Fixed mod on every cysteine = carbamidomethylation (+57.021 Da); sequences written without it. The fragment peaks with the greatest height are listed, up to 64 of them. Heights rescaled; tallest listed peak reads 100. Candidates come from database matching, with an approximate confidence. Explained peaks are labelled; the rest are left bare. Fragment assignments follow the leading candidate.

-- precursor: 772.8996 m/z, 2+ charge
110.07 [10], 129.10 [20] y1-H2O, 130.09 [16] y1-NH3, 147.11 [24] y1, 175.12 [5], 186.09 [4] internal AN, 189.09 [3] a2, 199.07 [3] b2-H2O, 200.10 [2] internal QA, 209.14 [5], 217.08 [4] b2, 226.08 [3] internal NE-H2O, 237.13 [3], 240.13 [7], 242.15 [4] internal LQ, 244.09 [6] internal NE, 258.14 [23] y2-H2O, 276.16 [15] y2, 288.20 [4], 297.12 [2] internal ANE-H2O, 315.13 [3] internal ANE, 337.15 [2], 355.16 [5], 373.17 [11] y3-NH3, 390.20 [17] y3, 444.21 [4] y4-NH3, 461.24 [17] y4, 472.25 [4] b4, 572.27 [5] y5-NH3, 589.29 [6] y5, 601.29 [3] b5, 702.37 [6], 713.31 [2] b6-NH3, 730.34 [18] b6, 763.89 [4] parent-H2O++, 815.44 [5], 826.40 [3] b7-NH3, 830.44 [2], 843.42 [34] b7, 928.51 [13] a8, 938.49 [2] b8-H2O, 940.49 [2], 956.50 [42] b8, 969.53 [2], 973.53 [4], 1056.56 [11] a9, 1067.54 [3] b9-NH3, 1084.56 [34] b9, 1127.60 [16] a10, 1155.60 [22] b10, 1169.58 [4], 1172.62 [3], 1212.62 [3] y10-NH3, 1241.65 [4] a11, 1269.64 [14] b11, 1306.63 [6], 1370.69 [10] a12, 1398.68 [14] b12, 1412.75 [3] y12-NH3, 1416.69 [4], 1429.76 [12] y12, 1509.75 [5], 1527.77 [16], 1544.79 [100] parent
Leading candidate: DTVREELLQANEK [99%]
Monoisotopic mass: 1543.7842 Da | Precursor error: +0.3 ppm | Intensity explained: 85% | Bond coverage: 11 of 12 | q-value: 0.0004 | Protein: Enoyl-CoA delta isomerase 2 (LOC118281745, A0A9R0DKF5) | Position in protein: 215-227 | Species: Spodoptera frugiperda | Precursor neutral mass: 1543.785 Da | Stretches of unproven order: V3-R4

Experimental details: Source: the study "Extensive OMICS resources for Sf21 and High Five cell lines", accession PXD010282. The study covers Spodoptera frugiperda and Trichoplusia ni. Sample details: strain: Sf21; material: cells; extract: tryptic peptides, high pH reversed-phase prefractionated; method: MaxQuant Andromeda peak list, HCD FTMS. Protein digestion was performed with trypsin. Fragment peaks have been charge-reduced to 1+ wherever their charge could be determined.